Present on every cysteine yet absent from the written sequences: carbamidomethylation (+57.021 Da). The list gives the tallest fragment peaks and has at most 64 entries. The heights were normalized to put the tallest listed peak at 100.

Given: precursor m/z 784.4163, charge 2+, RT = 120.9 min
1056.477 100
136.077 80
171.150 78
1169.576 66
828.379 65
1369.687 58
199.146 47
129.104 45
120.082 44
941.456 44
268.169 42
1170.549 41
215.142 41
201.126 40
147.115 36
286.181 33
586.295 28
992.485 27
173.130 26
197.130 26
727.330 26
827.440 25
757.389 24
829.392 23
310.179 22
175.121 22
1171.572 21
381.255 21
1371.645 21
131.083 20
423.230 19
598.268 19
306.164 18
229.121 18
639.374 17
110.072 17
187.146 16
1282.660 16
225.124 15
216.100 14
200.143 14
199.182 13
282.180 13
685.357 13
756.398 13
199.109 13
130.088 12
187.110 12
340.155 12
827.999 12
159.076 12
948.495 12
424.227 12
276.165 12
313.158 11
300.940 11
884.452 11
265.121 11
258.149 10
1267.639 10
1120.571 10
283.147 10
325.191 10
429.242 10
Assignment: VVSLLDLTEYEMR
Reliability: high, 99%
Theoretical neutral mass: 1566.7963 Da | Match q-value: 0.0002 | Source protein: Mucosa-associated lymphoid tissue lymphoma translocation protein 1 (MALT1, Q9UDY8) | Location: 380-392 | Residues the ladder does not order: Y10-E11
Peak labels: 1056.477 is y8; 136.077 is Imm-Y; 171.150 is a2; 1169.576 is y9; 828.379 is y6; 1369.687 is y11; 199.146 is b2; 941.456 is y7; 268.169 is b3-H2O; 286.181 is b3; 727.330 is y5; 175.121 is y1; 381.255 is b4-H2O; 598.268 is y4; 306.164 is y2; 1282.660 is y10; 685.357 is y11++; 429.242 is internal SLLD
Probable second peptide in the scan: ELDPTNMTYITNQAAVYFEK, charge 3, m/z 783.39; its peaks: 147.115 is y1; 423.230 is y3; 586.295 is y4; 756.398 is y6; 827.440 is y7

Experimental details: organism=Homo sapiens. The sample: strain: HK-2; material: cells; treatment: sodium oxalate. The digesting enzyme was trypsin. Fragmentation: HCD; instrument: Q Exactive.